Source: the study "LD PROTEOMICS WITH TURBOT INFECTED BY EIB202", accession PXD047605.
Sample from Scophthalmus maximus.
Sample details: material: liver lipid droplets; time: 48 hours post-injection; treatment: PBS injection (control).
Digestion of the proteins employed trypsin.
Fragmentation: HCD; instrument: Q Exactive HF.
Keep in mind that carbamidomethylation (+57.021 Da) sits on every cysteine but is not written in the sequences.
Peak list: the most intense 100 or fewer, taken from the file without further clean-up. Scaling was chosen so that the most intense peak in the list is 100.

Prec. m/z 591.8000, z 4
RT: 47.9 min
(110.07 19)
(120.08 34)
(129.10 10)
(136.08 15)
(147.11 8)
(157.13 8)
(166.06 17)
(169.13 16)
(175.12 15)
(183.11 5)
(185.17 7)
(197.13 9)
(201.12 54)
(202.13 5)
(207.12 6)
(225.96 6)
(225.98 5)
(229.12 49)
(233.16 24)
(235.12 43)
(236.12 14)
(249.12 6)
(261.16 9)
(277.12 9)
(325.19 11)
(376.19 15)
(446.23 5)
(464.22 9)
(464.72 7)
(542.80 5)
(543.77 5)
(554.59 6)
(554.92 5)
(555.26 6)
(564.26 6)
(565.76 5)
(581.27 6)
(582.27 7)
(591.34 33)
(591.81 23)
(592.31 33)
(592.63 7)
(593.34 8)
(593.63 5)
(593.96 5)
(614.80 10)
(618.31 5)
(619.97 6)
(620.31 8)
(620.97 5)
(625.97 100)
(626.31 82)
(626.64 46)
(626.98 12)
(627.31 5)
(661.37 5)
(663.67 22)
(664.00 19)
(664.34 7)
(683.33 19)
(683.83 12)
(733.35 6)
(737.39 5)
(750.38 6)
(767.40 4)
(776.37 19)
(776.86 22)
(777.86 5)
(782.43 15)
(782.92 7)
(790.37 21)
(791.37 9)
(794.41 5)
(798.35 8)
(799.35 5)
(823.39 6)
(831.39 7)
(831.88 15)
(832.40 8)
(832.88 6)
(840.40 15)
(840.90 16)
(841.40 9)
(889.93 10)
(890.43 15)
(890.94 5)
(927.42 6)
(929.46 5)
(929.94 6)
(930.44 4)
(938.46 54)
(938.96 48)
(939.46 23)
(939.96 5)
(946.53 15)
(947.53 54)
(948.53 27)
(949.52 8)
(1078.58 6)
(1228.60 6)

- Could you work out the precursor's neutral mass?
  By the relation M = (m/z − 1.00728) × 4, M is 2363.171 Da.

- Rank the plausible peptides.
  VEFLPVQWHTSLHGDATGVDR
Reliability: 0.99

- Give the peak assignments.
  Imm-H: 110.07
Imm-F: 120.08
internal-PV-CO: 169.13
y1: 175.12
internal-PV: 197.13
a2: 201.12
a2 iso1: 202.13
b2: 229.12
internal-FL-CO: 233.16
internal-EF-CO: 249.12
internal-FL: 261.16
internal-EF: 277.12
internal-PVQ: 325.19
b3: 376.19
y4: 446.23
y9^2+: 464.22
y9^2+ iso1: 464.72
y12^2+: 614.80
y6: 618.31
y17^3+: 625.97
y17^3+ iso1: 626.31
y17^3+ iso2: 626.64
y17^3+ iso3: 626.98
y18^3+: 663.67
y13^2+: 683.33
y13^2+ iso1: 683.83
y7: 733.35
y14^2+: 776.37
y8: 790.37
y15-H2O^2+: 831.39
y15-NH3^2+: 831.88
y15^2+: 840.40
y15^2+ iso1: 840.90
y15^2+ iso2: 841.40
y16^2+: 889.93
y16^2+ iso1: 890.43
y16^2+ iso2: 890.94
y9: 927.42
y17-H2O^2+: 929.46
y17-NH3^2+: 929.94
y17-NH3^2+ iso1: 930.44
y17^2+: 938.46
y17^2+ iso1: 938.96
y17^2+ iso2: 939.46
y17^2+ iso3: 939.96
y12: 1228.60

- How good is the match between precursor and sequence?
  Using the theoretical m/z of 591.7987, one obtains an error of +2.1 ppm.

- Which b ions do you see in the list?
  b2 and b3.